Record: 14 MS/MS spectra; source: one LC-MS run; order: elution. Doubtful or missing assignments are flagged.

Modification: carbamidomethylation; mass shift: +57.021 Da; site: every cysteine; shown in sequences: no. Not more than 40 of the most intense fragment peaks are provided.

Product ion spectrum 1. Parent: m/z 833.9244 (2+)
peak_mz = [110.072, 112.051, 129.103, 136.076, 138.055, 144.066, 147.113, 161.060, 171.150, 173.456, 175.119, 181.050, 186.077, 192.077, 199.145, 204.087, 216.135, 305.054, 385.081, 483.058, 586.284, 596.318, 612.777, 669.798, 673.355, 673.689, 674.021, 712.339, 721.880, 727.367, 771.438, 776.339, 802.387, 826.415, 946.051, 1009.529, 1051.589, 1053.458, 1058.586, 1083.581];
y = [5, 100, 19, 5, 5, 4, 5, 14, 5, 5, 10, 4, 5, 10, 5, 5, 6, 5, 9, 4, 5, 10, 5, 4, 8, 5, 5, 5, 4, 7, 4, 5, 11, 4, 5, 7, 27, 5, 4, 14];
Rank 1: unknown

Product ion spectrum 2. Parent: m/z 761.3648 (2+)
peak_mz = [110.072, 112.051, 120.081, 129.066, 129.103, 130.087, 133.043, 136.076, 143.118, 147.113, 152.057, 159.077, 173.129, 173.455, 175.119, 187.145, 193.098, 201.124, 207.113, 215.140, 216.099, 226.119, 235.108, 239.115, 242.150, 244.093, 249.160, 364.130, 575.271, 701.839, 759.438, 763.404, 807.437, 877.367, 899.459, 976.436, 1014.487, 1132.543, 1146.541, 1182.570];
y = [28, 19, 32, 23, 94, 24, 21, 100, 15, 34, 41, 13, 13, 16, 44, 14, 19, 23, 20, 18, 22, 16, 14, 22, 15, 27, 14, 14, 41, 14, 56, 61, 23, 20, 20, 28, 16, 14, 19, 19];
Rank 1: unidentified

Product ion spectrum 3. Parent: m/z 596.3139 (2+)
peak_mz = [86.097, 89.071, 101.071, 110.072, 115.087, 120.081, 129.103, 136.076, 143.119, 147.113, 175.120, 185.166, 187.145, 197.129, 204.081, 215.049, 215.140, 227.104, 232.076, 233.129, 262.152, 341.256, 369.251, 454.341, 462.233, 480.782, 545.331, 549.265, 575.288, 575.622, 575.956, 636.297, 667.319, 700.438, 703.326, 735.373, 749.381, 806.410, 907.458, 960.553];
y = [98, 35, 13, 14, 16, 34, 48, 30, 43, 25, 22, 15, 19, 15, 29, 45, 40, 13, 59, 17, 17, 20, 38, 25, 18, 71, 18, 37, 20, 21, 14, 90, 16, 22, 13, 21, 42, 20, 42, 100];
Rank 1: ACPYNAIVGVK
Reliability: 0.50
Could also be: -
Peak identities:
| m/z | ion |
|---|---|
| 86.10 | imm L/I |
| 129.10 | y1-H2O |
| 136.08 | imm Y |
| 147.11 | y1 |
| 204.08 | a2 |
| 232.08 | b2 |
| 369.25 | internal IVGV |
| 480.78 | y9^2+ |
| 700.44 | y7 |
| 960.55 | y9 |
Probably mixed in: IKVIPEETQLSSAESR (3+, m/z 596.32): y1 175.12, y2 262.15, b3 341.26, b4 454.34, y4 462.23, y5 549.27, y6 636.30, y7 749.38

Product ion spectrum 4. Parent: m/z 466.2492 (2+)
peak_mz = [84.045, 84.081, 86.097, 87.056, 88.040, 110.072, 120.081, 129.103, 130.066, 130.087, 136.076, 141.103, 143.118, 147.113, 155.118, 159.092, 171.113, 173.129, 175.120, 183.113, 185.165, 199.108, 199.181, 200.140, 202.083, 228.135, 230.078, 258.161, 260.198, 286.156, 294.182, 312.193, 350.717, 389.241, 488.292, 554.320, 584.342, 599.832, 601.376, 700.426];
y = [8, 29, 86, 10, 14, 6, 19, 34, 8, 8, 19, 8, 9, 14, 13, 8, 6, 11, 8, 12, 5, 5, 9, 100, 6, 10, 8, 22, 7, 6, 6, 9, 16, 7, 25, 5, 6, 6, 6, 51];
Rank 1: NDTLPMLK
Reliability: 0.85
Could also be: -
Formula: C40H70N10O13S
Mass error: -0.7 ppm
Cleavages seen: 5 of 7
Order not shown by the fragments: N1-D2, P5-M6
Peak identities:
| m/z | ion |
|---|---|
| 84.08 | imm K-NH3 |
| 86.10 | imm L/I |
| 87.06 | a1 |
| 88.04 | imm D |
| 129.10 | y1-H2O |
| 130.09 | y1-NH3 |
| 147.11 | y1 |
| 202.08 | a2 |
| 230.08 | b2 |
| 260.20 | y2 |
| 294.18 | internal TLP-H2O |
| 312.19 | internal TLP |
| 488.29 | y4 |
| 601.38 | y5 |

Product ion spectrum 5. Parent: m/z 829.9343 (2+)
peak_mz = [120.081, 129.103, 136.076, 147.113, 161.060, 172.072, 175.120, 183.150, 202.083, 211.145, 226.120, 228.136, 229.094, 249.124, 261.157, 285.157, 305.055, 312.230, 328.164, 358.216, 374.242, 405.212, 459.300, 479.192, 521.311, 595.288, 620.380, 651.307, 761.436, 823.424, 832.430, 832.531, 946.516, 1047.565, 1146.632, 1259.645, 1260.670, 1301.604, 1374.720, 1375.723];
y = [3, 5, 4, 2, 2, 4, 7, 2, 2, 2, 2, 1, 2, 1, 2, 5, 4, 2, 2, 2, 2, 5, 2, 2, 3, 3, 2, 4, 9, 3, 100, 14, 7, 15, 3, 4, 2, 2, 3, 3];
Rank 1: no confident match

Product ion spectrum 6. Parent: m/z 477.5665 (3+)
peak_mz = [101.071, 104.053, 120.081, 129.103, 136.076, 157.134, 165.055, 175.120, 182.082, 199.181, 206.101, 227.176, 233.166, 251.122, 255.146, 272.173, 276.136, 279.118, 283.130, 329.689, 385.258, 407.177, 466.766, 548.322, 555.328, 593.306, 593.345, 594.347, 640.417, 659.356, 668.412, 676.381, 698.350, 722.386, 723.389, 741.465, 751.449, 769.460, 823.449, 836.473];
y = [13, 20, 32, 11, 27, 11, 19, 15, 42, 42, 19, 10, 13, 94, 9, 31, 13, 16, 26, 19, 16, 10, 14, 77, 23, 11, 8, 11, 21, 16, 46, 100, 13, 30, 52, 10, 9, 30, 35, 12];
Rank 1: QDVHQVMAEAFR
Reliability: 0.30
Could also be: -
Peak identities:
| m/z | ion |
|---|---|
| 101.07 | a1 |
| 104.05 | imm M |
| 120.08 | imm F |
| 175.12 | y1 |
| 593.31 | y5 |
Probably mixed in: MFQYLPR (2+, m/z 477.75): y2 272.17, b2 279.12, y3 385.26, b3 407.18, y4 548.32, y5 676.38, y6 823.45

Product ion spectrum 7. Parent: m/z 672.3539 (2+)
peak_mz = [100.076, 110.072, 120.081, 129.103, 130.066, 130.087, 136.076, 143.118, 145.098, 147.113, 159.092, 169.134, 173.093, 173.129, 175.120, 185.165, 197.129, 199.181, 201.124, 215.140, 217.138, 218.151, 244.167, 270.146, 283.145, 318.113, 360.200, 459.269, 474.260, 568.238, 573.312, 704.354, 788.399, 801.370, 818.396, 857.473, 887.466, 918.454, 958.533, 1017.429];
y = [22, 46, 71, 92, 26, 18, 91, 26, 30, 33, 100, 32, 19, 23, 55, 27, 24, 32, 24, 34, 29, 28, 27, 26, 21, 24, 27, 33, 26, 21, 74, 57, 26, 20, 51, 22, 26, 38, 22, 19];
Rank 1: GGTQLVLDMANPK
Reliability: 0.70
Could also be: -
Peak identities:
| m/z | ion |
|---|---|
| 129.10 | y1-H2O |
| 130.09 | y1-NH3 |
| 147.11 | y1 |
| 244.17 | y2 |
| 788.40 | y7 |
| 887.47 | y8 |

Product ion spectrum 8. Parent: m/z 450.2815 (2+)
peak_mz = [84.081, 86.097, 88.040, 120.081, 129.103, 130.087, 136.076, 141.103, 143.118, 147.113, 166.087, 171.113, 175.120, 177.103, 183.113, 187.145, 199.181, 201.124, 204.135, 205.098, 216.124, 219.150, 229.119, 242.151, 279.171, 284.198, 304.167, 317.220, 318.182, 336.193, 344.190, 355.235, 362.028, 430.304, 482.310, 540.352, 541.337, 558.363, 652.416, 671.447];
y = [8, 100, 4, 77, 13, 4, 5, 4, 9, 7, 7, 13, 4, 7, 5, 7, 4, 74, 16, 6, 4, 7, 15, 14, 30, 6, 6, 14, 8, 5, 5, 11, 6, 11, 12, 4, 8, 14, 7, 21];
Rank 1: DLIQIIGK
Reliability: 0.95
Could also be: -
Formula: C41H74N10O12
Mass error: -0.4 ppm
Cleavages seen: 6 of 7
Order not shown by the fragments: D1-L2
Peak identities:
| m/z | ion |
|---|---|
| 84.08 | imm K-NH3 |
| 86.10 | imm L/I |
| 88.04 | a1 |
| 129.10 | y1-H2O |
| 130.09 | y1-NH3 |
| 143.12 | internal IG-CO |
| 147.11 | y1 |
| 171.11 | internal IG |
| 201.12 | a2 |
| 204.14 | y2 |
| 229.12 | b2 |
| 242.15 | internal IQ |
| 284.20 | internal IIG |
| 317.22 | y3 |
| 355.24 | internal LIQ |
| 430.30 | y4 |
| 541.34 | y5-NH3 |
| 558.36 | y5 |
| 671.45 | y6 |

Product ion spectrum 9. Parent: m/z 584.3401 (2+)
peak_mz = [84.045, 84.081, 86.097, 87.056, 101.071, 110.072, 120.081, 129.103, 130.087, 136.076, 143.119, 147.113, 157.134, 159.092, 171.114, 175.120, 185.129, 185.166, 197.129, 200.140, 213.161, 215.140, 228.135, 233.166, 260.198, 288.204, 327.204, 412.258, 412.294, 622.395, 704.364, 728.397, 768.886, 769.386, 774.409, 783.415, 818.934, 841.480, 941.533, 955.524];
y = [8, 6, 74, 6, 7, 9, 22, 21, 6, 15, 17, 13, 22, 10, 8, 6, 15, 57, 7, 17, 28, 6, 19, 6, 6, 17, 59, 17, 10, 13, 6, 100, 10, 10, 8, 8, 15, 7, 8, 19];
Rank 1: VLNIPVEDLR
Reliability: 0.85
Could also be: -
Formula: C52H90N14O16
Mass error: -0.2 ppm
Cleavages seen: 5 of 9
Order not shown by the fragments: V1-L2, P5-D8
Peak identities:
| m/z | ion |
|---|---|
| 84.05 | imm E-H2O |
| 86.10 | imm L/I |
| 87.06 | imm N |
| 175.12 | y1 |
| 185.17 | a2 |
| 197.13 | internal PV |
| 200.14 | internal LN-CO |
| 213.16 | b2 |
| 228.14 | internal LN |
| 288.20 | y2 |
| 327.20 | b3 |
| 728.40 | y6 |
| 841.48 | y7 |
| 955.52 | y8 |

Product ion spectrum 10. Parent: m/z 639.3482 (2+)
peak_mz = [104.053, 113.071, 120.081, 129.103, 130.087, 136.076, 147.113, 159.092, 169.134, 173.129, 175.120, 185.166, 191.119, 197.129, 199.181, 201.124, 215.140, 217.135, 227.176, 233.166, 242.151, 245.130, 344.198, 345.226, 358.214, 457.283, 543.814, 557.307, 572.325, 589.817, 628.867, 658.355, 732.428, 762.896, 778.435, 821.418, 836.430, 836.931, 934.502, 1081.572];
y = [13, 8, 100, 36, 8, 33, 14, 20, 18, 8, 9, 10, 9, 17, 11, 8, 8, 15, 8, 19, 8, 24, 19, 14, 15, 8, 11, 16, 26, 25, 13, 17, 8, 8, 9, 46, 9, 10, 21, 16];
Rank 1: AGKSITMNTLNK
Reliability: 0.65
Could also be: -
Peak identities:
| m/z | ion |
|---|---|
| 104.05 | imm M |
| 129.10 | y1-H2O |
| 130.09 | y1-NH3 |
| 147.11 | y1 |
| 344.20 | b4 |
| 457.28 | b5 |
| 821.42 | y7 |
| 934.50 | y8 |

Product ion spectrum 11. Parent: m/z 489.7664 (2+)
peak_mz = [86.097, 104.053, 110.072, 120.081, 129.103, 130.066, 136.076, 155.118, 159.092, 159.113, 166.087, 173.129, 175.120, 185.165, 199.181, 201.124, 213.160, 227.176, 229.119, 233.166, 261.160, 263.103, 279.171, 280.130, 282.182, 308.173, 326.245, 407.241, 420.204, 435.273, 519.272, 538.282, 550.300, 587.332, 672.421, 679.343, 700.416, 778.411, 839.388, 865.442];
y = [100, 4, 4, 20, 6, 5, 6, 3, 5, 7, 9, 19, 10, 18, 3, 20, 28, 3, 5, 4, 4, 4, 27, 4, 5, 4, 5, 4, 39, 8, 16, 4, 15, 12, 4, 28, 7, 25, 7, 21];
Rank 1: LSVEDFIR
Reliability: 0.98
Could also be: -
Formula: C44H71N11O14
Mass error: +0.1 ppm
Cleavages seen: 6 of 7
Order not shown by the fragments: F6-I7
Peak identities:
| m/z | ion |
|---|---|
| 86.10 | imm L/I |
| 120.08 | imm F |
| 173.13 | a2 |
| 175.12 | y1 |
| 201.12 | b2 |
| 229.12 | internal VE |
| 233.17 | internal FI-CO |
| 261.16 | internal FI |
| 263.10 | internal DF |
| 282.18 | b3-H2O |
| 435.27 | y3 |
| 550.30 | y4 |
| 679.34 | y5 |
| 778.41 | y6 |
| 865.44 | y7 |

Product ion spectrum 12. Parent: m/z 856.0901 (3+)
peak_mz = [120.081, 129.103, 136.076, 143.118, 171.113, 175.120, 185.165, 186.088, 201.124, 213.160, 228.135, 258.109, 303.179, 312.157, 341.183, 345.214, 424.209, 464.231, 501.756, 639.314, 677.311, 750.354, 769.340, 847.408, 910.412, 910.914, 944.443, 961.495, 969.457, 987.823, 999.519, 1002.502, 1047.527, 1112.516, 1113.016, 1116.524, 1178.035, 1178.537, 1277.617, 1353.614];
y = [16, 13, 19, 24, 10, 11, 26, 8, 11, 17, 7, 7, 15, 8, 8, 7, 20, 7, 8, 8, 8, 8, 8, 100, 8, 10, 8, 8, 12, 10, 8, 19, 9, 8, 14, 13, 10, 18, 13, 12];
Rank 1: EVDFEGRPYLAIESLPGQFDQR
Reliability: 0.90
Could also be: -
Formula: C115H172N30O37
Mass error: -0.6 ppm
Cleavages seen: 6 of 21
Order not shown by the fragments: E1-A11, I12-E13, S14-L15, G17-D20
Peak identities:
| m/z | ion |
|---|---|
| 120.08 | imm F |
| 136.08 | imm Y |
| 175.12 | y1 |
| 186.09 | internal GQ |
| 201.12 | a2 |
| 303.18 | y2 |
| 424.21 | y7^2+ |
| 639.31 | b11^2+ |
| 750.35 | y6 |
| 847.41 | y7 |
| 1047.53 | y9 |
| 1277.62 | b11 |

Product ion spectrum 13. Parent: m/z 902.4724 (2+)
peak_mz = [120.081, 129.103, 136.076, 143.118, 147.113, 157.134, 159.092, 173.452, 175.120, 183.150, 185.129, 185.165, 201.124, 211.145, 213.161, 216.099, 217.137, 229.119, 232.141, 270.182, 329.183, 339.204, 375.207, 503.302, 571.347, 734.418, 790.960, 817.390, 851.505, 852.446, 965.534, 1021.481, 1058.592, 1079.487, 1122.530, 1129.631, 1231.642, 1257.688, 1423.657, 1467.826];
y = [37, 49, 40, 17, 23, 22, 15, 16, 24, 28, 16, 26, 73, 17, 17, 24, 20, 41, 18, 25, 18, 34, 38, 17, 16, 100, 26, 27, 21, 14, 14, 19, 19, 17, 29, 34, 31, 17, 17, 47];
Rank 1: MNSQLTAAGDKIANNKK
Reliability: 0.75
Could also be: -
Peak identities:
| m/z | ion |
|---|---|
| 129.10 | y1-H2O |
| 147.11 | y1 |
| 503.30 | y4 |
| 817.39 | b8 |
| 1058.59 | y10 |
| 1129.63 | y11 |

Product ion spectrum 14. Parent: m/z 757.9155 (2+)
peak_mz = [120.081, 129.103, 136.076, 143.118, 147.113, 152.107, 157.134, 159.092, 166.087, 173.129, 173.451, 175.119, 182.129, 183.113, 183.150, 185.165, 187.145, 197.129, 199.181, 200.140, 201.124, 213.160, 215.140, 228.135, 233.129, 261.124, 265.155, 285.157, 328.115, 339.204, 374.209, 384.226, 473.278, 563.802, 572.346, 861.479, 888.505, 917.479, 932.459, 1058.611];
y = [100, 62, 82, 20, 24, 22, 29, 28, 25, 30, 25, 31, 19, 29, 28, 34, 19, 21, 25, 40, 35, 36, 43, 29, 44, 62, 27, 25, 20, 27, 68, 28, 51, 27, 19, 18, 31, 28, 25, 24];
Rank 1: unknown

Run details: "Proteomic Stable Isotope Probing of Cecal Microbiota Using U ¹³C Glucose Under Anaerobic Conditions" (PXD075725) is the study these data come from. Proteomic stable isotope probing was used to identify active members of mouse cecal microbiota that assimilate carbon from glucose. Cecal microbiota were incubated anaerobically in deoxygenated M9 medium with 100% U-13C glucose, and proteins were analysed by metaproteomics to measure 13C incorporation. Conditions of this sample: organism: mouse cecal microbiota; treatment: 100% U-13C glucose labelling; medium: deoxygenated M9 medium with 0.3 g/L sodium thioglycolate; setting: anaerobic incubation. Peptides were produced with trypsin as the protease. Tandem mass spectra were obtained on Orbitrap Fusion Lumos by means of HCD fragmentation.